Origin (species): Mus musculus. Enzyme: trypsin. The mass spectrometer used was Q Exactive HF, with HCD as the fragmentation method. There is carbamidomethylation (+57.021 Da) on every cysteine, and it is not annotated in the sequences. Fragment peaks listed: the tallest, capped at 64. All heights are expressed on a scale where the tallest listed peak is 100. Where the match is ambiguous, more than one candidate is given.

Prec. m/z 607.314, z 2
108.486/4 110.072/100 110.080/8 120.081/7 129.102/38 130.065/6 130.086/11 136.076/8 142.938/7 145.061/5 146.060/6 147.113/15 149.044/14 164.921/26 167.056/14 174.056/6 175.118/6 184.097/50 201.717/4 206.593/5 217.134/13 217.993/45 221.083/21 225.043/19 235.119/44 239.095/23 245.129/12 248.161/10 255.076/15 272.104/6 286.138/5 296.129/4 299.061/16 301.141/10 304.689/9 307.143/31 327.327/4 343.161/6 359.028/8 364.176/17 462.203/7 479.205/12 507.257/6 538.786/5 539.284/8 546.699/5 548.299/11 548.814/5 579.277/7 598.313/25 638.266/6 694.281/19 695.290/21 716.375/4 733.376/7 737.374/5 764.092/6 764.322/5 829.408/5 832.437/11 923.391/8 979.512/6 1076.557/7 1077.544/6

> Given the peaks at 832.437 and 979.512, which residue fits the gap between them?
The gap equals 147.075 and corresponds to phenylalanine (F), which has a residue mass of 147.068.

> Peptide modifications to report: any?
Yes, as follows: succinylation on K7.

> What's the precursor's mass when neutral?
M = (m/z − 1.00728) × 2 = 1212.613 Da.

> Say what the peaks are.
147.113 is y1 +K, 248.161 is y2 +T, 733.376 is y5 +QEK(succ), 832.437 is y6 +V, 979.512 is y7 +F, 1076.557 is y8 +P, 538.786 is y8²⁺, 235.119 is b2 +HP, 129.102 is y1-H2O, 130.086 is y1-NH3, 364.176 is b3-H2O, 598.313 is precursor-H2O²⁺, 829.408 is internal PFVQEK(succ), 110.072 is immonium H, 120.081 is immonium F

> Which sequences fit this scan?
#1 HPFVQEK(succ)TK (high)

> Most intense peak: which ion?
The peak at m/z 110.072 comes from immonium H, that is, the immonium ion of histidine.